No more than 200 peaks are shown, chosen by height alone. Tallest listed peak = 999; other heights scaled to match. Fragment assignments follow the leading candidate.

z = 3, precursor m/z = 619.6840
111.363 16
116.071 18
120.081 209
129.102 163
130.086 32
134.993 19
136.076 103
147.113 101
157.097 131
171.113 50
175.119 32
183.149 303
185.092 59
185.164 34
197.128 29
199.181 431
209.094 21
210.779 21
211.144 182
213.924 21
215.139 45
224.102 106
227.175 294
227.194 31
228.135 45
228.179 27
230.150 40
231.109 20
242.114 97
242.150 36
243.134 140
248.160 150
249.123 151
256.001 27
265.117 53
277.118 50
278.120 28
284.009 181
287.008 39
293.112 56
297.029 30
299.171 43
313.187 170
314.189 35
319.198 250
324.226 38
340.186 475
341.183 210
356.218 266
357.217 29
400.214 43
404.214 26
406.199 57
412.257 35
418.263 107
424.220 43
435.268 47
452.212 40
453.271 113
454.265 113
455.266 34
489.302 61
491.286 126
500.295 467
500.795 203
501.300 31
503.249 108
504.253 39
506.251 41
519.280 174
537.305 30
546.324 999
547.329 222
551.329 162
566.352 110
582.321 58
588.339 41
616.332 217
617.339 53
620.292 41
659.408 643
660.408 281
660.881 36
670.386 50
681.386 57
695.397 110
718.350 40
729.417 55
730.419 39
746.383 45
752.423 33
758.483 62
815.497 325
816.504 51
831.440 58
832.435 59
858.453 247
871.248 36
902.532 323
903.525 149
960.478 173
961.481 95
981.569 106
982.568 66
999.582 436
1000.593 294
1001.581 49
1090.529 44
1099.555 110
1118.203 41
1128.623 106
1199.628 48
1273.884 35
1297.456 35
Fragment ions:
| m/z | ion |
|---|---|
| 147.113 | y1 +K |
| 248.160 | y2 +T |
| 319.198 | y3 +A |
| 418.263 | y4 +V |
| 489.302 | y5 +A |
| 546.324 | y6 +G |
| 659.408 | y7 +L |
| 758.483 | y8 +V |
| 815.497 | y9 +G |
| 902.532 | y10 +S |
| 999.582 | y11 +P |
| 500.295 | y11^2 |
| 1128.623 | y12 +E |
| 227.175 | b2 +IL |
| 356.218 | b3 +E |
| 519.280 | b4 +Y |
| 616.332 | b5 +P |
| 729.417 | b6 +I |
| 858.453 | b7 +E |
| 1099.555 | b10 +PSG |
| 129.102 | y1-H2O |
| 130.086 | y1-NH3 |
| 230.150 | y2-H2O |
| 116.071 | y2-NH3^2 |
| 981.569 | y11-H2O |
| 491.286 | y11-H2O^2 |
| 660.881 | y14-H2O^2 |
| 199.181 | a2 |
| 588.339 | a5 |
| 157.097 | int(GV) |
| 171.113 | int(LG) |
| 183.149 | int(PI-CO) |
| 185.092 | int(PS) |
| 211.144 | int(PI) |
| 215.139 | int(LE-CO) |
| 224.102 | int(PSG-H2O) |
| 228.135 | int(GAV) |
| 242.114 | int(PSG) |
| 242.150 | int(LGA) |
| 243.134 | int(LE) |
| 265.117 | int(EY-CO) |
| 293.112 | int(EY) |
| 299.171 | int(GAVA) |
| 340.186 | int(PIE) |
| 341.183 | int(PSGV) |
| 406.199 | int(LEY) |
| 454.265 | int(PSGVL) |
| 503.249 | int(LEYP) |
| 136.076 | Imm-Y |
| 228.179 | b2+i |
| 455.266 | int(PSGVL)+i |
| 500.795 | y11^2+i |
| 501.300 | y11^2+2i |
| 504.253 | int(LEYP)+i |
| 547.329 | y6+i |
| 617.339 | b5+i |
| 660.408 | y7+i |
| 730.419 | b6+i |
| 816.504 | y9+i |
| 982.568 | y11-H2O+i |
| 1000.593 | y11+i |
Putative peptide: ILEYPIEPSGVLGAVATK, 0.99
PTMs: none
Elemental formula: C86H141N19O26
Theoretical neutral mass: 1856.0295 Da
Precursor mass error: +0.4 ppm
Bonds covered: 16 of 17
Protein match: KH domain-containing RNA-binding protein QKI (QKI, Q96PU8)
Measured neutral mass: 1856.030 Da
Order taken from the database: none

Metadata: Derived from Homo sapiens. Dissociation method: HCD.